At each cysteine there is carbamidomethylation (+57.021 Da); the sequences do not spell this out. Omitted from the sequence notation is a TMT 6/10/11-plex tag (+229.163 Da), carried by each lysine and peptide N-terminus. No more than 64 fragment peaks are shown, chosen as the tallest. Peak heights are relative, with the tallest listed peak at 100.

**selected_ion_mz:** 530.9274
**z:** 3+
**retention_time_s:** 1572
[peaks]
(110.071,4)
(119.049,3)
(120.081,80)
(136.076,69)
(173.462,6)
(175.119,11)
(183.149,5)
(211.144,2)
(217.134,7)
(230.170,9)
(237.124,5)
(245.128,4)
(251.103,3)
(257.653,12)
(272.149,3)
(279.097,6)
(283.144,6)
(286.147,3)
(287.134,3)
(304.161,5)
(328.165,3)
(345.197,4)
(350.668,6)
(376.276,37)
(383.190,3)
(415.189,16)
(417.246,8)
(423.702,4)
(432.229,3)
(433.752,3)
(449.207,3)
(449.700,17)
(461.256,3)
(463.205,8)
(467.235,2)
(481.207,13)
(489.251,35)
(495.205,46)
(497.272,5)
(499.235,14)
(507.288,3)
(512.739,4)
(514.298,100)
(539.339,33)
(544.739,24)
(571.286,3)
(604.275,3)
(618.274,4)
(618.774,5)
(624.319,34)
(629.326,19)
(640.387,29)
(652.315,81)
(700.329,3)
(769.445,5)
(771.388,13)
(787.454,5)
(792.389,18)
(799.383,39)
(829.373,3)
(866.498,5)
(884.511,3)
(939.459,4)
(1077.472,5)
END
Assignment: DSGYFYDPIER
Match confidence: 99%
Next best: none
Mods: only the fixed ones
Calculated mass: 1589.7565 Da
Error: +2.4 ppm
Explained intensity: 62%
Species: Homo sapiens
Precursor neutral mass: 1589.760 Da
Stretches of unproven order: none
Peak assignments: y1 = 175.119, y2 = 304.161, y3 = 417.246, y4 = 514.298, y4++ = 257.653, y5 = 629.326, y6 = 792.389, y7 = 939.459, b1 = 345.197, b2 = 432.229, b3 = 489.251, b4 = 652.315, b5 = 799.383, b7 = 1077.472, y2-NH3 = 287.134, y4-NH3 = 497.272, a3 = 461.256, a4 = 624.319, a5 = 771.388, internal PI-CO = 183.149, internal PI = 211.144, internal YD-CO = 251.103, internal YD = 279.097, Imm-F = 120.081, Imm-Y = 136.076, whole tag = 230.170

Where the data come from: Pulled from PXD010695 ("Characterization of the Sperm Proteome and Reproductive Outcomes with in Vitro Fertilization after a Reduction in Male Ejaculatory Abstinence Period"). Species: Homo sapiens. The peptides come from proteins digested with trypsin. How were the spectra acquired? On Orbitrap Fusion, using HCD.